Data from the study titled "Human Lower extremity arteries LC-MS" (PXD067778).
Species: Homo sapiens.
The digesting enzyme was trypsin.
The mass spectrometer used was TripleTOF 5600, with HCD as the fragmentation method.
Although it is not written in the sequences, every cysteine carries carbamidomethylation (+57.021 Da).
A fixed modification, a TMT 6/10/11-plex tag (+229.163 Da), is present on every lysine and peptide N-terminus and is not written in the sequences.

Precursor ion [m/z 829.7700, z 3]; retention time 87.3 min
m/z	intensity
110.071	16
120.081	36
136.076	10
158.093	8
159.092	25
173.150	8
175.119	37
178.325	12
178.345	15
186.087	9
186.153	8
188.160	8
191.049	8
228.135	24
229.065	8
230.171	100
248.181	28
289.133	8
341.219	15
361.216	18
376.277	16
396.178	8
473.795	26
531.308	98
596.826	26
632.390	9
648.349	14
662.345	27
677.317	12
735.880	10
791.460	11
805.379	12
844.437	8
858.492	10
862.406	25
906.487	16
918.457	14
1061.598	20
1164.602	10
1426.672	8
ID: MKIDDMMFVLQGQWMR - almost certain, 99%
Calculated monoisotopic mass: 2486.2712 Da | Bonds covered: 10 of 15 | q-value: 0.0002 | Taxon: Homo sapiens | Neutral mass: 2486.288 Da | Residues the ladder does not order: K2-D4, G12-M15
Ion assignments: imm F = 120.081; y1-NH3 = 158.093; imm W = 159.092; y1 = 175.119; internal QG = 186.087; whole tag = 230.171; y2-NH3 = 289.133; internal VLQ = 341.219; b1 = 361.216; b4++ = 473.795; b5++ = 531.308; b6++ = 596.826; b7++ = 662.345; y5 = 677.317; b8++ = 735.880; y6 = 805.379; y7 = 918.457; b5 = 1061.598; y9 = 1164.602; y11 = 1426.672